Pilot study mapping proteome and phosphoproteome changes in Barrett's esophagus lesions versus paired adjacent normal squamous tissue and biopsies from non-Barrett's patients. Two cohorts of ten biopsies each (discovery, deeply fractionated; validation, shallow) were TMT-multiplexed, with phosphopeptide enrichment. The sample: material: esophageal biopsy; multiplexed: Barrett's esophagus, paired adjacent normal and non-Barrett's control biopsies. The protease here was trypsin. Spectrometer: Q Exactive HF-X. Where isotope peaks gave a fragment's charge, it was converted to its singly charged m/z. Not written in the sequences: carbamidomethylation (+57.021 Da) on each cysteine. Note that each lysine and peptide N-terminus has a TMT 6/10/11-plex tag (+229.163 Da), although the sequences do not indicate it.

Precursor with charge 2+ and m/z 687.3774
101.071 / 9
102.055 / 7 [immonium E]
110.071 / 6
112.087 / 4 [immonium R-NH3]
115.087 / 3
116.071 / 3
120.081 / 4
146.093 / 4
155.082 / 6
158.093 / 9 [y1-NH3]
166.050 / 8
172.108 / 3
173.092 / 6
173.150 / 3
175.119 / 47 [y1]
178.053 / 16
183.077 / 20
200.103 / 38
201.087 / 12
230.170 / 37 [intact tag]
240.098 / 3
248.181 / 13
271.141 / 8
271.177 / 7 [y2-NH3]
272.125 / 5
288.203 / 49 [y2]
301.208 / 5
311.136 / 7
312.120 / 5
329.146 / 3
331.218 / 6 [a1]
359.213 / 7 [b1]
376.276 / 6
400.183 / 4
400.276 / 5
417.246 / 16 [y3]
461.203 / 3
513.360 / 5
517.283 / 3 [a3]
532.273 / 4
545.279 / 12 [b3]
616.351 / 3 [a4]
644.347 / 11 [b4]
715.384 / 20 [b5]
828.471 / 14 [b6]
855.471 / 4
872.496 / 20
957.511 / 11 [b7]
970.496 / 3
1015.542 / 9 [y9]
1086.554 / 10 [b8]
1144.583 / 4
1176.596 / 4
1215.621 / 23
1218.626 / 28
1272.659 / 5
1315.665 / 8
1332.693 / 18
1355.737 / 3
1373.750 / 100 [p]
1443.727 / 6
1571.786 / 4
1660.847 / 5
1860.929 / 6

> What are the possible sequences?
EGEVALEELR (confident, 99%)